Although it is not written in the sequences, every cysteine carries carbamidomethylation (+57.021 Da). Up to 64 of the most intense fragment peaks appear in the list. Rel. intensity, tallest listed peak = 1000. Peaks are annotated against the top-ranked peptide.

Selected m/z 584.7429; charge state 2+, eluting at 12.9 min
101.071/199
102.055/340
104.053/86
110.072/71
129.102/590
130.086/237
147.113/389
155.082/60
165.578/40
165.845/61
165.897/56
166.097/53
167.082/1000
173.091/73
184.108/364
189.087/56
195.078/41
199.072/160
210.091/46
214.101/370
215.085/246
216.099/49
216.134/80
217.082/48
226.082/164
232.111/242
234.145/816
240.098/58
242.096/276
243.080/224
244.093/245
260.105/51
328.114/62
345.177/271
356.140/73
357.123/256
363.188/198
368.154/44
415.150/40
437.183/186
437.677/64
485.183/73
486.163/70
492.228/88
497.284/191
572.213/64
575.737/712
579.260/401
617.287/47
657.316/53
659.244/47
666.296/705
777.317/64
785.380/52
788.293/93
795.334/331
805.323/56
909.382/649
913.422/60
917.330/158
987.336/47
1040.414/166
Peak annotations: a1 101.071; imm E 102.055; imm M 104.053; y1-H2O 129.102; y1-NH3 130.086; y1 147.113; ES-CO internal 189.087; ES-H2O internal 199.072; NE-CO internal 216.099; y2-H2O 216.134; ES internal 217.082; NE-H2O internal 226.082; a2 232.111; y2 234.145; b2-H2O 242.096; b2-NH3 243.080; NE internal 244.093; b2 260.105; y3-H2O 345.177; b3-H2O 356.140; b3-NH3 357.123; y3 363.188; b4-H2O 485.183; b4-NH3 486.163; y4 492.228; b5-H2O 572.213; prec-H2O++ 575.737; y5 579.260; b6-H2O 659.244; y6 666.296; y7-H2O 777.317; b7-H2O 788.293; y7 795.334; y8 909.382; b8-H2O 917.330; y9 1040.414
Matches:
1. QMNESSEESK | confident, 99%
Mods: none | Calculated monoisotopic mass: 1167.4714 Da | Error: -0.1 ppm | Bonds covered: 9 of 9 | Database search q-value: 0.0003 | Protein: DinB family protein (PV946_15350, A0AAP3YHE0) | Observed mass: 1167.471 Da | Order not shown by the fragments: none

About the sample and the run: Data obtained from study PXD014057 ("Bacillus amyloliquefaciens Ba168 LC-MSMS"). Origin (species): Bacillus amyloliquefaciens. The protein sample was treated with trypsin for digestion. The mass spectrometer used for acquisition was Q Exactive.